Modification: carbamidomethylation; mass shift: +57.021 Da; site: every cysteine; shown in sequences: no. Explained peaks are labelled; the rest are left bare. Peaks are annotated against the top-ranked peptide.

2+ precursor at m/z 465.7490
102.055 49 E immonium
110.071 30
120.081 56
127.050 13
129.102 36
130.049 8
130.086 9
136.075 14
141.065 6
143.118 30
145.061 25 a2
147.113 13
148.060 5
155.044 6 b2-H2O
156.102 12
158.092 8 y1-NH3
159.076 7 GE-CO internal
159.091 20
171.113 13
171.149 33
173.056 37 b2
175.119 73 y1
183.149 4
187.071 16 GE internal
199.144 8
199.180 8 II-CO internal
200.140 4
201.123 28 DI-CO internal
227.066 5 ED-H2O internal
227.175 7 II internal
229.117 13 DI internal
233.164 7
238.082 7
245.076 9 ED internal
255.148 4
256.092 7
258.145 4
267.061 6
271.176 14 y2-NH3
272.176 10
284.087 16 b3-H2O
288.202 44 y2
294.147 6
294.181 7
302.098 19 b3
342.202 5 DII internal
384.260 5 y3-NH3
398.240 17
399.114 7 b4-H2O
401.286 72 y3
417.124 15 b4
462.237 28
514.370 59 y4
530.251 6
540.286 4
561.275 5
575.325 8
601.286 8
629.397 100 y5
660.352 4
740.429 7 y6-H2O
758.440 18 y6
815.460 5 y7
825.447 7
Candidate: DGEDIILR
Confidence in the match: 99%
Modified residues: none; Formula: C39H67N11O15; Backbone bonds with an ion: 7 of 7; Protein match: Cerebral cavernous malformations 2 protein (CCM2, Q9BSQ5); Residues: 126-133; Taxon: Homo sapiens; Observed mass: 929.483 Da; Residues whose order the peaks leave open: none

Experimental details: Sample species: Homo sapiens. VCaP cells lysed in 5% SDS, trypsin digestion (S-trap), high-pH reverse phase fractionation into 6 fractions, 2 h nanoLC-MS/MS on Q Exactive Plus, label-free quantification with MaxQuant. Recorded for this sample: strain: VCaP; material: prostate cancer cell line. The protein sample was treated with trypsin for digestion. Instrument: Q Exactive Plus (fragmentation by HCD).